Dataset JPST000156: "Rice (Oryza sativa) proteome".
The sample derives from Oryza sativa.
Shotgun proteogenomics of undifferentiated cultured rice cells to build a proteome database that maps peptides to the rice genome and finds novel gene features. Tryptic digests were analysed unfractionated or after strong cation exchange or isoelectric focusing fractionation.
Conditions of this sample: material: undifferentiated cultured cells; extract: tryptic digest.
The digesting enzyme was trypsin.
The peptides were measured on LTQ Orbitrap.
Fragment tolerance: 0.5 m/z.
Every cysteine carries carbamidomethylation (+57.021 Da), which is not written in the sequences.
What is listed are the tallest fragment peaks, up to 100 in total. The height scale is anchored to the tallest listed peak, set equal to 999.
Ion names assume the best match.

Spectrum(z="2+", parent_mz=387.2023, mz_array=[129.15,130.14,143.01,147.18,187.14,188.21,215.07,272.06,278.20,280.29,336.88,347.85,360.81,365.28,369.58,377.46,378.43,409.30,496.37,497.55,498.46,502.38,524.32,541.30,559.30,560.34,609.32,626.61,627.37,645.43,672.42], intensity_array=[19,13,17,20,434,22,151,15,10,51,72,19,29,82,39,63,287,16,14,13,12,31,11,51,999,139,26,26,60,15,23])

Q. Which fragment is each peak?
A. 559.30 y5; 187.14 a2; 378.43 prec-H2O²⁺; 215.07 b2; 560.34 y5+i; 365.28 y3; 336.88 y6²⁺; 627.37 b6; 280.29 y5²⁺; 541.30 y5-H2O; 502.38 y4; 609.32 b6-H2O; 672.42 y6; 147.18 y1; 409.30 b4; 278.20 y2

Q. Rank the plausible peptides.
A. TLGHSMK [99%]

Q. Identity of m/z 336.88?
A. m/z 336.88: y6²⁺, the last 6 residues (LGHSMK), charge 2+.

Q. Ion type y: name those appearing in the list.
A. y1, y2, y3, y4, y5 and y6.

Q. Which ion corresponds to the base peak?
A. mz=559.30; ion=y5; description=the last 5 residues (GHSMK), charge 1+

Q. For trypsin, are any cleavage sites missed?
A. None present.